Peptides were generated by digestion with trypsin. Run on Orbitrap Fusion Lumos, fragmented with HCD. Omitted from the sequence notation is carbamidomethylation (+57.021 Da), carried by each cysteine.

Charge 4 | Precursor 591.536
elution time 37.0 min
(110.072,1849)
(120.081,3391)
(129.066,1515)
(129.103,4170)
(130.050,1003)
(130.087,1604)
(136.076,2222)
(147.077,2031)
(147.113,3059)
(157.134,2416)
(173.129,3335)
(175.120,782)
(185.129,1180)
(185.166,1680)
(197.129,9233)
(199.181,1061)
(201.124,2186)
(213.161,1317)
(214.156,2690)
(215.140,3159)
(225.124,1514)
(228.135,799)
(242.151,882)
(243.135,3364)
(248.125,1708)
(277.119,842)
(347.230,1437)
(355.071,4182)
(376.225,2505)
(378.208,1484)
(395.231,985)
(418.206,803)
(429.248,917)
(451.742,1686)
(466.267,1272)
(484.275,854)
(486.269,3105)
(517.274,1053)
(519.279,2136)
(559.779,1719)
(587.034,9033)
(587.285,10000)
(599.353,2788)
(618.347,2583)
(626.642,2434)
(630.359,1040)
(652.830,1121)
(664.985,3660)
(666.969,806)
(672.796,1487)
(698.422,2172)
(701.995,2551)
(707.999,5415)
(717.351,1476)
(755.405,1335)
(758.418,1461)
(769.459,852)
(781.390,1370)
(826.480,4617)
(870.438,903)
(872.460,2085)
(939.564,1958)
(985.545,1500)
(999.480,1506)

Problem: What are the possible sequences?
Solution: QIEDGQMKESVSEFHVGDTVK (prob. 0.99)

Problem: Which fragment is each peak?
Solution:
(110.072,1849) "immonium H"
(120.081,3391) "immonium F"
(129.066,1515) "unknown"
(129.103,4170) "y1-H2O"
(130.050,1003) "unknown"
(130.087,1604) "y1-NH3"
(136.076,2222) "unknown"
(147.077,2031) "unknown"
(147.113,3059) "y1"
(157.134,2416) "unknown"
(173.129,3335) "int(TV-CO)"
(175.120,782) "unknown"
(185.129,1180) "unknown"
(185.166,1680) "unknown"
(197.129,9233) "unknown"
(199.181,1061) "unknown"
(201.124,2186) "int(TV)"
(213.161,1317) "unknown"
(214.156,2690) "a2"
(215.140,3159) "unknown"
(225.124,1514) "b2-NH3"
(228.135,799) "unknown"
(242.151,882) "b2"
(243.135,3364) "unknown"
(248.125,1708) "unknown"
(277.119,842) "int(EF)"
(347.230,1437) "y3"
(355.071,4182) "unknown"
(376.225,2505) "unknown"
(378.208,1484) "y7++"
(395.231,985) "unknown"
(418.206,803) "unknown"
(429.248,917) "unknown"
(451.742,1686) "y8++"
(466.267,1272) "unknown"
(484.275,854) "unknown"
(486.269,3105) "unknown"
(517.274,1053) "unknown"
(519.279,2136) "y5"
(559.779,1719) "y10++"
(587.034,9033) "parent-H2O++++"
(587.285,10000) "parent-NH3++++"
(599.353,2788) "unknown"
(618.347,2583) "y6"
(626.642,2434) "y17+++"
(630.359,1040) "unknown"
(652.830,1121) "y12++"
(664.985,3660) "y18+++"
(666.969,806) "unknown"
(672.796,1487) "unknown"
(698.422,2172) "unknown"
(701.995,2551) "unknown"
(707.999,5415) "y19+++"
(717.351,1476) "y13++"
(755.405,1335) "y7"
(758.418,1461) "unknown"
(769.459,852) "unknown"
(781.390,1370) "unknown"
(826.480,4617) "unknown"
(870.438,903) "unknown"
(872.460,2085) "unknown"
(939.564,1958) "unknown"
(985.545,1500) "unknown"
(999.480,1506) "unknown"
Apparently also in the isolation window: ELIGAVIGPQGK, charge 2, m/z 591.35; its peaks: 243.14 (b2), 429.25 (y4), 484.28 (b5), 486.27 (y5), 599.35 (y6), 698.42 (y7), 769.46 (y8), 826.48 (y9), 939.56 (y10)